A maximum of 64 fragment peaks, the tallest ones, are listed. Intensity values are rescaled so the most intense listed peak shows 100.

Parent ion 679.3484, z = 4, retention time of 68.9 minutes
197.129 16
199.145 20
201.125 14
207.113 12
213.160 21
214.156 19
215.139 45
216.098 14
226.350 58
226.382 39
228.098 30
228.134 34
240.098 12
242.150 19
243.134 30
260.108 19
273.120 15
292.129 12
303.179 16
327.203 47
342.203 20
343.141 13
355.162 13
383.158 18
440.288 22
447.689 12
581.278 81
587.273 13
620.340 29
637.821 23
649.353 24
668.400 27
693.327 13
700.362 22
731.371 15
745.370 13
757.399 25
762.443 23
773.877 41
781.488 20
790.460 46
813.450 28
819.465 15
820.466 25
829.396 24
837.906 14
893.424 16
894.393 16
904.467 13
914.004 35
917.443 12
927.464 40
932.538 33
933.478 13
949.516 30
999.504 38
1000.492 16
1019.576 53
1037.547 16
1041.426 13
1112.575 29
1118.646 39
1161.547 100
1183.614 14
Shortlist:
1. VVQIVEIMQQGSQLPC(cam)FHGSSTIR (99%)
Mods: carbamidomethylation on C16 | Monoisotopic mass: 2713.3680 Da | From protein: Phosphatidylinositol 4-kinase beta (PI4KB, Q9UBF8) | Order not shown by the fragments: V5-E6, M8-Q9, S12-Q13, P15-C16, G19-R24
Peaks accounted for: b2 199.145, int QGS 273.120, b3 327.203, int IVE 342.203, b4 440.288, y10++ 581.278, y6 620.340, y11++ 637.821, b6 668.400, y13++ 745.370, y7 757.399, y14++ 773.877, b7 781.488, y15-NH3++ 829.396, y15++ 837.906, y16-NH3++ 893.424, y8 904.467, y10 1161.547

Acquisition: Sample origin: Homo sapiens. Experimental condition: strain: MCF7; material: cells; extract: pan-14-3-3 immunoprecipitation. The protein sample was treated with trypsin for digestion. Spectra were acquired by HCD fragmentation; the instrument was Orbitrap Exploris 480.